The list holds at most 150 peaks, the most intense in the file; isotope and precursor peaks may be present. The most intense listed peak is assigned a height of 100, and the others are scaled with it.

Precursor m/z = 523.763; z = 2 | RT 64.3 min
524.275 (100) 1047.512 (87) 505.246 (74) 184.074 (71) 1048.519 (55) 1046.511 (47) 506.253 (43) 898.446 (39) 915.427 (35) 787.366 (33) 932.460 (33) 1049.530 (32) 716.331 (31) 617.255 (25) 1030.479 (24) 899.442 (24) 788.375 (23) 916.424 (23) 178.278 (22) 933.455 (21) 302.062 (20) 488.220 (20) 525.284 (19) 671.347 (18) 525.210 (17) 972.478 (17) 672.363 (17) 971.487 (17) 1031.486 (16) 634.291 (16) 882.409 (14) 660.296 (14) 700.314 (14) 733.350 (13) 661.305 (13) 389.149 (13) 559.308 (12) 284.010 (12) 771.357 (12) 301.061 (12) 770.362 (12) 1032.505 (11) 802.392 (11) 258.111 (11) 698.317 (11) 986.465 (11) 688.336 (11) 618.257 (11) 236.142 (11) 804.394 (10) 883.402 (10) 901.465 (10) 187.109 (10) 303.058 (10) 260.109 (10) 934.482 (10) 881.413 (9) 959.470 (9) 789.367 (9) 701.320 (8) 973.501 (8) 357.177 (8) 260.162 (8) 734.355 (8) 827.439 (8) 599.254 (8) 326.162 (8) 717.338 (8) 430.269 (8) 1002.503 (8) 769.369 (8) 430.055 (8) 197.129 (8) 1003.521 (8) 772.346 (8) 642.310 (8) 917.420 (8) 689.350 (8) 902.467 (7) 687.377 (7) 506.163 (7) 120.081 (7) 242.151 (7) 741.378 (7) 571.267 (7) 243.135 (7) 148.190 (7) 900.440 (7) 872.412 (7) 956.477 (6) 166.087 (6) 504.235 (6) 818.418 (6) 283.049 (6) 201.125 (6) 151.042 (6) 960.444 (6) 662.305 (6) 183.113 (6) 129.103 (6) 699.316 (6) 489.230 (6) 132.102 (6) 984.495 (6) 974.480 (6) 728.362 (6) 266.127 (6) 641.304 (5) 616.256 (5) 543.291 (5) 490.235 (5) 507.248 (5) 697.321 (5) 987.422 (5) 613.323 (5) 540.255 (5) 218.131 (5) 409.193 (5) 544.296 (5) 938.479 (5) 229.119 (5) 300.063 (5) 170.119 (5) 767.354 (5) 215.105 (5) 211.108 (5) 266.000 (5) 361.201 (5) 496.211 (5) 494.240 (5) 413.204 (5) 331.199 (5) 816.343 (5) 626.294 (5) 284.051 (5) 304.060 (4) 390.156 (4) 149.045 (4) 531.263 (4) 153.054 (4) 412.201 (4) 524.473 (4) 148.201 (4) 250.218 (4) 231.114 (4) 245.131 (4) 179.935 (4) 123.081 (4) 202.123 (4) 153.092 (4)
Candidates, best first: {"EVMQEVAQL": "99%"}
Calculated mass: 1045.5114 Da
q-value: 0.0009
Source protein: Serine--tRNA ligase, cytoplasmic (SARS1, P49591)
Precursor neutral mass: 1045.511 Da
Peaks accounted for:
* 505.25 = c4
* 506.25 = c4 M+1
* 915.43 = b8
* 787.37 = b7
* 932.46 = c8
* 716.33 = b6
* 617.26 = b5
* 788.38 = b7 M+1
* 916.42 = b8 M+1
* 933.46 = c8 M+1
* 488.22 = b4
* 671.35 = z6
* 672.36 = z6+H
* 634.29 = c5
* 733.35 = c6
* 389.15 = int(MQE)
* 559.31 = y5
* 802.39 = z7
* 698.32 = b6-H2O
* 688.34 = a6
* 618.26 = b5 M+1
* 804.39 = c7
* 901.47 = z8
* 357.18 = int(QEV)
* 260.16 = y2
* 734.36 = c6 M+1
* 599.25 = b5-H2O
* 717.34 = b6 M+1
* 430.27 = y4
* 769.37 = b7-H2O
* 917.42 = b8 M+2
* 902.47 = z8+H
* 687.38 = y6
* 242.15 = y2-H2O
* 243.14 = y2-NH3
* 504.24 = c4-H
* 818.42 = y7
* 201.13 = a2
* 699.32 = b6-H2O M+1
* 132.10 = y1
* 543.29 = z5
* 544.30 = z5+H
* 229.12 = b2
* 211.11 = b2-H2O
* 331.20 = y3

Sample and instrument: The origin of the sample is Homo sapiens. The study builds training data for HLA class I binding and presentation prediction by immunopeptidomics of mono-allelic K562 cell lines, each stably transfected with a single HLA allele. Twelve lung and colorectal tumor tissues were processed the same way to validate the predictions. No protease was used to prepare these peptides. Fragment spectra were generated by EThcD and measured on Orbitrap Fusion Lumos.